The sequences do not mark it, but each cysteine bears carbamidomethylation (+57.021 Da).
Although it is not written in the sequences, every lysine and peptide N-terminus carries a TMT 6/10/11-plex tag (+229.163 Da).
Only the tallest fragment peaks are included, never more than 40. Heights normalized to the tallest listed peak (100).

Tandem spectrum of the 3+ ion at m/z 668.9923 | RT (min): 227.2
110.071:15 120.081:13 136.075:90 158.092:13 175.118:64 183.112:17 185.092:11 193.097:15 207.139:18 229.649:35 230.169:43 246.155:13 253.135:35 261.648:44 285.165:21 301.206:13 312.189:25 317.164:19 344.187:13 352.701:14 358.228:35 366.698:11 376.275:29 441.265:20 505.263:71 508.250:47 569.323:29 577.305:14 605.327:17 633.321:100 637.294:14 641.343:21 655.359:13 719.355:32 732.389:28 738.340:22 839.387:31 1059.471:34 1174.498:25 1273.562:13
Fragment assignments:
y1 +R 175.118
y4 +GFE 508.250
y5 +E 637.294
y6 +T 738.340
y7 +T 839.387
y9 +GY 1059.471
y10 +D 1174.498
y11 +V 1273.562
b1 +A 301.206
b2 +G 358.228
b3 +M[Oxidation] 505.263
b4 +Q 633.321
b5 +V 732.389
y1-NH3 158.092
b3-CH4SO 441.265
b4-CH4SO 569.323
a4 605.327
imm. F 120.081
imm. Y 136.075
tag ion 230.169
Candidates, best first:
1. AGM[Oxidation]QVVDGYTTEGFER: 99%
Modifications: oxidation on M3; Calculated mass: 2003.9461 Da; Mass error: +4.4 ppm; Share of listed intensity explained: 63%; Cleavages seen: 12 of 15; Source protein: Flagellar associated protein (CHLRE_12g497450v5, A0A2K3D3H6); Organism: Chlamydomonas reinhardtii; Precursor neutral mass: 2003.955 Da; Residues the ladder does not order: G8-Y9, G13-E15

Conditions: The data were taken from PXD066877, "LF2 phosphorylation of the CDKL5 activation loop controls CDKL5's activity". Derived from Chlamydomonas reinhardtii. Sample details: method: TMT 6-plex, Q Exactive Plus. Digestion enzyme: trypsin. The experiment used HCD for fragmentation.